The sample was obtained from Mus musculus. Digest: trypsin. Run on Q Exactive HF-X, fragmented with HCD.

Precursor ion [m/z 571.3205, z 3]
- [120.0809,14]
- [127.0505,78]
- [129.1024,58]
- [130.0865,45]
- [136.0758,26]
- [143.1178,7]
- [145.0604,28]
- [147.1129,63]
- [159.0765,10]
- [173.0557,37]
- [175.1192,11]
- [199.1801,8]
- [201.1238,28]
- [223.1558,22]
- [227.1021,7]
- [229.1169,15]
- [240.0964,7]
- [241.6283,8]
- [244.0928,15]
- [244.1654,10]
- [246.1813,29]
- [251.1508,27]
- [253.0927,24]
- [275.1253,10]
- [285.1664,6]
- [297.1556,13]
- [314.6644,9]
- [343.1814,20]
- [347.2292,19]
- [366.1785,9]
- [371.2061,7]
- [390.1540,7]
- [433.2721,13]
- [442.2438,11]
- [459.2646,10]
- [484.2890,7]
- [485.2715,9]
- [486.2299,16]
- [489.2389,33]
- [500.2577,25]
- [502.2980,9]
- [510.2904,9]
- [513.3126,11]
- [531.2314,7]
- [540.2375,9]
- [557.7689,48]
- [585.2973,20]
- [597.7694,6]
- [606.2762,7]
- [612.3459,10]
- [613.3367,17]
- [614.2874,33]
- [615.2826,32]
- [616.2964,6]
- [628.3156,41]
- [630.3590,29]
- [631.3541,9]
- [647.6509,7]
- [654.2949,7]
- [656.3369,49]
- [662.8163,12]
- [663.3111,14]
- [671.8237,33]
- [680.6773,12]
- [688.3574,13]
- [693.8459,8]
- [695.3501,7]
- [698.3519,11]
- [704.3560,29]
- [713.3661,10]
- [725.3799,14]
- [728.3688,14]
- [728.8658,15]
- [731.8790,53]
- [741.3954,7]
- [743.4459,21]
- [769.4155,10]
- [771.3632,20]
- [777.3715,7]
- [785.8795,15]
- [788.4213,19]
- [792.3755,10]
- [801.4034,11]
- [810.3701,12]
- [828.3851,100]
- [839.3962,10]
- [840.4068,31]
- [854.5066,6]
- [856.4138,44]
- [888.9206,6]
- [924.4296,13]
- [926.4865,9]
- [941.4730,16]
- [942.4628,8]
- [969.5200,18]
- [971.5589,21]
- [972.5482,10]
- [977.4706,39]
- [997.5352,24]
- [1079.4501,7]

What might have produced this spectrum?
RQSQQLDLLQQQVK
Match probability: 0.99

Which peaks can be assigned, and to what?
129.1024 [y(1)-H2O], 130.0865 [y(1)-NH3], 147.1129 [y(1)], 241.6283 [b(4)-H2O++], 246.1813 [y(2)], 285.1664 [b(2)], 314.6644 [b(5)++], 371.2061 [b(6)++], 484.2890 [y(4)-H2O], 485.2715 [y(4)-NH3], 500.2577 [b(4)], 502.2980 [y(4)], 613.3367 [y(5)-NH3], 628.3156 [b(5)], 630.3590 [y(5)], 725.3799 [b(12)-NH3++], 741.3954 [b(6)], 743.4459 [y(6)], 769.4155 [y(13)-H2O++], 839.3962 [b(7)-NH3], 856.4138 [b(7)], 969.5200 [b(8)], 971.5589 [y(8)]